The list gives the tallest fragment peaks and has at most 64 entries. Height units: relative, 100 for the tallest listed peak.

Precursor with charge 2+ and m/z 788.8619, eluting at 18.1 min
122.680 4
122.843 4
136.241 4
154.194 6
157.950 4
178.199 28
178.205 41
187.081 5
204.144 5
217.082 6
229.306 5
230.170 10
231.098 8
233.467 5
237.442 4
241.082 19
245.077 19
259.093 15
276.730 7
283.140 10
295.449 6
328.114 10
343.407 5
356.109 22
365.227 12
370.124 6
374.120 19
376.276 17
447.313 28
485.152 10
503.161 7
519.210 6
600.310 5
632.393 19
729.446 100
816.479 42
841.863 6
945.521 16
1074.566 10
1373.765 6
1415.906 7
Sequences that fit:
* EEDEEESPGQAK(+229.16)	near certain, 99%
Monoisotopic mass: 1575.7103 Da; Mass error: -0.7 ppm; Explained intensity: 67%; Bond coverage: 9 of 11; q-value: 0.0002; Source protein: Calreticulin (Calr, P14211); Observed mass: 1575.709 Da; Order taken from the database: G9-Q10
Fragment annotation: [(217.082, "internal ES"), (230.170, "tag ion"), (231.098, "a2+"), (241.082, "b2-H2O+"), (245.077, "internal ED"), (259.093, "b2+"), (283.140, "internal PGQ"), (356.109, "b3-H2O+"), (374.120, "b3+"), (376.276, "y1+"), (447.313, "y2+"), (485.152, "b4-H2O+"), (503.161, "b4+"), (632.393, "y4+"), (729.446, "y5+"), (816.479, "y6+"), (945.521, "y7+"), (1074.566, "y8+")]

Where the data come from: Organism(s): Mus musculus. Experimental condition: run type: fraction series; material: liver; genotype: Hlcs floxed; time: 24 h fasted; tmt mix: eGFP-injected control and iCre-injected Hlcs liver knockout; fraction: 7. Protease: trypsin. Instrument: Orbitrap Fusion Lumos; fragmentation: HCD.